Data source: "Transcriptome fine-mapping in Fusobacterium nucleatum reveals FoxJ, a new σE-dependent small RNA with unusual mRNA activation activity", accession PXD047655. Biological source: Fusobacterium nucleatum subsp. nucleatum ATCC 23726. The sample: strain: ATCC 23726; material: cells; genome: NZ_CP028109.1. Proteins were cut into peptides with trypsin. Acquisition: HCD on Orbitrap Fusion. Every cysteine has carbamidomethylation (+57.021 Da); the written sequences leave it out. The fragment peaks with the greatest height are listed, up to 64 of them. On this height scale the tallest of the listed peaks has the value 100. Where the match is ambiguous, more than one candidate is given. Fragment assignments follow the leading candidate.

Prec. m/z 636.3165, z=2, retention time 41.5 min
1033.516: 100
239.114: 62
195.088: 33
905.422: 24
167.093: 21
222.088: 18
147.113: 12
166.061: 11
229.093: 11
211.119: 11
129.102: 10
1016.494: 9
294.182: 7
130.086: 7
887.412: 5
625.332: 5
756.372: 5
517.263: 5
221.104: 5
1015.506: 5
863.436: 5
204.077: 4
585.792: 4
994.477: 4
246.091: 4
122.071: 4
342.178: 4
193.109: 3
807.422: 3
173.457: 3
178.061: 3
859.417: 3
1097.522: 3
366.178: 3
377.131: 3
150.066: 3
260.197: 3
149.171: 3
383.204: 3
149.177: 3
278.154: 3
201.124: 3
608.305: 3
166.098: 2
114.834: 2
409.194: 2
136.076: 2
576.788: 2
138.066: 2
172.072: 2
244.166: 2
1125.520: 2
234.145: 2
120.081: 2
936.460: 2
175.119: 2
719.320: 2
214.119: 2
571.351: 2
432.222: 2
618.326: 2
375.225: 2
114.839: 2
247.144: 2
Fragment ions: y1-H2O (129.10); y1-NH3 (130.09); y1 (147.11); a2 (211.12); b2-H2O (221.10); b2 (239.11); y2 (278.15); PER internal (383.20); y3 (409.19); b7++ (432.22); y8++ (517.26); y9-H2O++ (576.79); y9++ (585.79); PERLE internal (625.33); PERLEM internal (756.37); y6 (807.42); b7 (863.44); y7 (936.46); b8 (994.48); y8-H2O (1015.51); y8-NH3 (1016.49); y8 (1033.52); a9 (1097.52); b9 (1125.52)
Candidates, best first: {"THPERLEMMK": "99%"}
Calculated mass: 1270.6162 Da
Share of listed intensity explained: 56%
Bond coverage: 7 of 9
Taxon: Fusobacterium nucleatum
Order taken from the database: R5-E7